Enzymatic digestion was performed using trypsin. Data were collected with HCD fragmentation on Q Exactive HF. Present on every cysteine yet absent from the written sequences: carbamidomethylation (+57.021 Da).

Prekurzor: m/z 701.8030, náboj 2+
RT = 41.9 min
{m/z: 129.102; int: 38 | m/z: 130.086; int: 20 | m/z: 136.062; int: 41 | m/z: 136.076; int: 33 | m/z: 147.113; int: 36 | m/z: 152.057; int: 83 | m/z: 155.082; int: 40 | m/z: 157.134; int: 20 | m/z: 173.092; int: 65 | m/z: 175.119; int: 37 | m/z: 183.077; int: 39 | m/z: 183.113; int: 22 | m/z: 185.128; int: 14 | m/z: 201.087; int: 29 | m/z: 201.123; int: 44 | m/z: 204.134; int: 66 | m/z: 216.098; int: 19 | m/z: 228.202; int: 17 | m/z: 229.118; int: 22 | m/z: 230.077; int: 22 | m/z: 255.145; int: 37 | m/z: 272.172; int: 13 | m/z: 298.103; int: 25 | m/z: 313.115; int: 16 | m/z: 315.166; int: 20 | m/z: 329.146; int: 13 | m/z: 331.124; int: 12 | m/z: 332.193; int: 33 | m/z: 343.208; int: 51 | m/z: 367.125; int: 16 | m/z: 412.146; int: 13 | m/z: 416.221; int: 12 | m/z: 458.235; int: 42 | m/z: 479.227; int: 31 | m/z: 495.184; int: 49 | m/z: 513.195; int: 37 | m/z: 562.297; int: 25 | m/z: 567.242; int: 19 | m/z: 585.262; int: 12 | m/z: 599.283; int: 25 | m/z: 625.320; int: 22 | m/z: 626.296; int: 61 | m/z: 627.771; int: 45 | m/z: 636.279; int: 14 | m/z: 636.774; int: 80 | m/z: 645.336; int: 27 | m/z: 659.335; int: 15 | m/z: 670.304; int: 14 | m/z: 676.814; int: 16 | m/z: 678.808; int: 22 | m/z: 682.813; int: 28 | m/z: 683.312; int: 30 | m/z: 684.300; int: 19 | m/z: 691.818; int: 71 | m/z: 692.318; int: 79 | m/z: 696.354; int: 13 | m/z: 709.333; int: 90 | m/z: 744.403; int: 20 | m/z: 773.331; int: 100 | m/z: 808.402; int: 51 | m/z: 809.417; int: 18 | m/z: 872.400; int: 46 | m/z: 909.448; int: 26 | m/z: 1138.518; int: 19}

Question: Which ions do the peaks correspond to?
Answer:
* 147.113 = y1 +K
* 204.134 = y2 +G
* 332.193 = y3 +Q
* 479.227 = y4 +M(+15.99)
* 626.296 = y5 +F
* 773.331 = y6 +M(+15.99)
* 872.400 = y7 +V
* 201.087 = b2 +EA
* 129.102 = y1-18
* 130.086 = y1-17
* 315.166 = y3-17
* 562.297 = y5-64
* 709.333 = y6-64
* 808.402 = y7-64
* 909.448 = y8-64
* 1138.518 = y10-64
* 183.077 = b2-18
* 298.103 = b3-18
* 412.146 = b4-18
* 513.195 = b5-18
* 173.092 = a2
* 313.115 = internal DNT-18
* 331.124 = internal DNT

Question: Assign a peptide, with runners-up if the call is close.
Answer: EADNTVM(+15.99)FM(+15.99)QGK
ID confidence: 99%
Could also be: none close

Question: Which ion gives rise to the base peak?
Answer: Peak m/z 773.331 -> y6: the last 6 residues (MFMQGK), charge 1+.

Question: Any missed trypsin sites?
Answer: None present.

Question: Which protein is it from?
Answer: Inhibitor of nuclear factor kappa-B kinase subunit alpha (CHUK, O15111), residues 634 to 645.

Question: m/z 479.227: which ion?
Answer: m/z 479.227 is assigned as y4, that is, the last 4 residues (MQGK), charge 1+.